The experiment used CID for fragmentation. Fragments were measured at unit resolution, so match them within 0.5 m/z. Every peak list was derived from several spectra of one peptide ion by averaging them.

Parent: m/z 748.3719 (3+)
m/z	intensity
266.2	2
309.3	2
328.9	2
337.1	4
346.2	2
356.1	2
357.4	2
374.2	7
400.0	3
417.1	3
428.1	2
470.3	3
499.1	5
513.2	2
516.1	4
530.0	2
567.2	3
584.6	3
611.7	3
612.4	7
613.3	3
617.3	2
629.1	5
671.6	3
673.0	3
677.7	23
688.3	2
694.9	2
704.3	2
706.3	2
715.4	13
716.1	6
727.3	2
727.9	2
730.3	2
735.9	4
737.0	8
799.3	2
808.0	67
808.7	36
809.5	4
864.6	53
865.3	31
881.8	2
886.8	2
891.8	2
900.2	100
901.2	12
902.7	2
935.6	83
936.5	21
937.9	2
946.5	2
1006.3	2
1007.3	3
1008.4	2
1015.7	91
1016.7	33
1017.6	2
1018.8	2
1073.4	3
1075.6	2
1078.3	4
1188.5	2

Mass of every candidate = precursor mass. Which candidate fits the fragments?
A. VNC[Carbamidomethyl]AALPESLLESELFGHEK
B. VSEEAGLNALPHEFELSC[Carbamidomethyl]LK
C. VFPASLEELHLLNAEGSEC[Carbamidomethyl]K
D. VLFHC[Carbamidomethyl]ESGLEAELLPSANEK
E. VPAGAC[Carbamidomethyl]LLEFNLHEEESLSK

Selected: A, VNC[Carbamidomethyl]AALPESLLESELFGHEK.

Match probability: 0.99
Fragment assignments:
* 470.3 = y4
* 617.3 = y5 +F
* 730.3 = y6 +L
* 1075.6 = y9 +ESE
* 1188.5 = y10 +L
* 694.9 = y12^2+ +SL
* 808.0 = y14^2+ +PE
* 864.6 = y15^2+ +L
* 900.2 = y16^2+ +A
* 935.6 = y17^2+ +A
* 1015.7 = y18^2+ +C[Carbamidomethyl]
* 677.7 = y18^3+
* 715.4 = y19^3+ +N
* 374.2 = b3 +VNC[Carbamidomethyl]
* 516.1 = b5 +AA
* 629.1 = b6 +L
* 499.1 = b5-NH3
* 346.2 = a3
* 417.1 = a4